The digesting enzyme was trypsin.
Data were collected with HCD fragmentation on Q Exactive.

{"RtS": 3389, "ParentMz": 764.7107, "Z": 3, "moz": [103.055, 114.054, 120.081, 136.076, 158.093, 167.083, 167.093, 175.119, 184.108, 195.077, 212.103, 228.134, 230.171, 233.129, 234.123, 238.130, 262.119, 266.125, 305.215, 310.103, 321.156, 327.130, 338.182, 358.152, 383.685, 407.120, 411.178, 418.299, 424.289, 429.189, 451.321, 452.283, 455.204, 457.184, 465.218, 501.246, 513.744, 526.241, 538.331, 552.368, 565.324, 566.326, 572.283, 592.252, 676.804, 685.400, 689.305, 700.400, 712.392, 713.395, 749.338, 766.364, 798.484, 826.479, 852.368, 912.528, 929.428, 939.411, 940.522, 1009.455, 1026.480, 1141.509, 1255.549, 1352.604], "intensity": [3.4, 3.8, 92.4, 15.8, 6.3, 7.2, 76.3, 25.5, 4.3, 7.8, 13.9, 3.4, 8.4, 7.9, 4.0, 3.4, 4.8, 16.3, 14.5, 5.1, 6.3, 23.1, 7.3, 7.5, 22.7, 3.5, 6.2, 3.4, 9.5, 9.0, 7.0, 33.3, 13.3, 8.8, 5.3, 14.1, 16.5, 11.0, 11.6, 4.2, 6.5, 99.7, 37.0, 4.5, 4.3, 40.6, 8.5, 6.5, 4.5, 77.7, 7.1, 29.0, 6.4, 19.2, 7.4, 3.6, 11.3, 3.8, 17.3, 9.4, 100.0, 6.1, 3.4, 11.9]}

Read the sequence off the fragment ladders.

Neutral mass 2291.110 Da (precursor m/z 764.7107, 3+).

y series, C-terminal end first, starting from the mass of water plus a proton (19.018):
y1 175.119: +156.101 = R
y2 338.182: +163.063 = Y
y3 501.246: +163.064 = Y
y4 572.283: +71.037 = A
y5 766.364: +194.081 = H(+57.02)
y6 929.428: +163.064 = Y
y7 1026.480: +97.052 = P
y8 1141.509: +115.029 = D
y9 1255.549: +114.040 = N
y10 1352.604: +97.055 = P
Interval from the last y ion to the full peptide (MH+): 939.51 = a gap of unknown composition

b series (read from the N-terminus; start 1.007, a proton):
b1 452.283: +451.276 = F with the terminal +304.21
b2 566.326: +114.043 = N
b3 713.395: +147.069 = F
b4 826.479: +113.084 = L/I
b5 940.522: +114.043 = N

(tmtpro)-FNFLNPNDPYH(cam)AYYR matches; calculated mass 2291.108 Da. Telling L from I takes more than these masses.

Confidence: good
Interpreted peaks: 120.081 (immonium F), 136.076 (immonium Y), 158.093 (y1-NH3), 175.119 (y1), 184.108 (int(NP-CO)), 212.103 (int(NP)), 228.134 (int(LN)), 234.123 (int(NF-CO)), 238.130 (int(H(cam)A-CO)), 262.119 (int(NF)), 266.125 (int(H(cam)A)), 305.215 (whole tag), 321.156 (y2-NH3), 327.130 (int(PND)), 338.182 (y2), 358.152 (int(YH(cam))), 383.685 (y5²⁺), 424.289 (a1), 429.189 (int(YH(cam)A)), 452.283 (b1), 455.204 (int(PYH(cam))), 465.218 (y6²⁺), 501.246 (y3), 513.744 (y7²⁺), 526.241 (int(PYH(cam)A)), 538.331 (a2), 566.326 (b2), 572.283 (y4), 592.252 (int(YH(cam)AY)), 676.804 (y10²⁺), 685.400 (a3), 689.305 (int(PYH(cam)AY)), 713.395 (b3), 749.338 (y5-NH3), 766.364 (y5), 798.484 (a4), 826.479 (b4), 852.368 (int(PYH(cam)AYY)), 912.528 (a5), 929.428 (y6), 940.522 (b5), 1009.455 (y7-NH3), 1026.480 (y7), 1141.509 (y8), 1255.549 (y9), 1352.604 (y10)